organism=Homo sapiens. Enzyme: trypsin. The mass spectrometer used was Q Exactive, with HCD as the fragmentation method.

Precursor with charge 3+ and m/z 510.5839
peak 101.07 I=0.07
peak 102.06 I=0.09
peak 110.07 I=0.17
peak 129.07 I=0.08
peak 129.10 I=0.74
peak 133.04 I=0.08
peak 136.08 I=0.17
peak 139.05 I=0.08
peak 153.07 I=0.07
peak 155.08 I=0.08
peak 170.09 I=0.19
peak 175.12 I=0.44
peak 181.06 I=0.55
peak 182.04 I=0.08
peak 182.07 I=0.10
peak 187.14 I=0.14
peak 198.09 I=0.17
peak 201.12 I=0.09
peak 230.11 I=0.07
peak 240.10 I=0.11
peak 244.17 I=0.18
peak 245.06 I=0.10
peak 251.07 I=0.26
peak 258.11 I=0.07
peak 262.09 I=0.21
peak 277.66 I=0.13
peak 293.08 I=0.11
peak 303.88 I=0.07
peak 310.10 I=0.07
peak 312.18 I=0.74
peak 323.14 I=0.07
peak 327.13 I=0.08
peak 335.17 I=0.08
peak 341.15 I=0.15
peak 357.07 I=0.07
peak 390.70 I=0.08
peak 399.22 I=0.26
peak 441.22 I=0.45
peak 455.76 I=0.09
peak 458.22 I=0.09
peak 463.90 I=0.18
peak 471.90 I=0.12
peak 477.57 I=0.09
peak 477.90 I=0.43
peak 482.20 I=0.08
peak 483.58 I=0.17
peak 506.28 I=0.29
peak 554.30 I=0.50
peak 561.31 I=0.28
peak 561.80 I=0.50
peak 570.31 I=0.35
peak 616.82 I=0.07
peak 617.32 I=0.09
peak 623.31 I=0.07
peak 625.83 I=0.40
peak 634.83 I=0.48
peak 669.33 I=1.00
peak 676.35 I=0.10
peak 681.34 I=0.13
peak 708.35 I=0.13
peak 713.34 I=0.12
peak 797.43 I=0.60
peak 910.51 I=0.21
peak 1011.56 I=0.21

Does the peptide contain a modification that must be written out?
Yes - oxidation on M2 and deamidation on Q10.

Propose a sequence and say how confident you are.
- NM(+15.99)EQTIKDLQ(+0.98)HR (confidence 99%)

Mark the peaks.
669.33 → y5
312.18 → y2
797.43 → y6
554.30 → y4
561.80 → y9-NH3++
634.83 → y10++
441.22 → y3
175.12 → y1
625.83 → y10-H2O++
570.31 → y9++
506.28 → y8++
561.31 → y9-H2O++
399.22 → y6++
262.09 → b2
910.51 → y7
1011.56 → y8
110.07 → immonium H
198.09 → b2-CH4SO
277.66 → y4++
708.35 → y11++
240.10 → int(EQ-H2O)
676.35 → y11-CH4SO++
245.06 → b2-NH3
102.06 → immonium E
455.76 → y7++
327.13 → b3-CH4SO
390.70 → y6-NH3++
335.17 → y5++
230.11 → int(QT)
258.11 → int(EQ)
101.07 → immonium Q